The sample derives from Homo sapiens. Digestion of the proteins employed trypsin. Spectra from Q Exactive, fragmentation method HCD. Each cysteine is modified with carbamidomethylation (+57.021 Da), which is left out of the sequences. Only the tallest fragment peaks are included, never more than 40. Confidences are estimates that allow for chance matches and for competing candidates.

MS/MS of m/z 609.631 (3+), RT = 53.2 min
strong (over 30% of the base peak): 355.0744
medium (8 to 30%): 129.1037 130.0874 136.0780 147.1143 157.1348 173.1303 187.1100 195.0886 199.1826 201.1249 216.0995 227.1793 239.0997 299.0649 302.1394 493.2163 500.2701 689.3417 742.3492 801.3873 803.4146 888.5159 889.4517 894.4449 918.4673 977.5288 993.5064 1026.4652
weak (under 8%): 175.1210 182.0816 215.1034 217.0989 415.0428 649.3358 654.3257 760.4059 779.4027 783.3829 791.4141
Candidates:
- HTTTNVFHFTFMSEK (medium, 80%)
Measured neutral mass: 1825.871 Da
Assignments: {"239.10": "y4-NH3^2", "129.10": "y1-H2O", "147.11": "y1", "130.09": "y1-NH3", "801.39": "b7", "1026.47": "y8", "742.35": "y6", "654.33": "b6", "783.38": "b7-H2O"}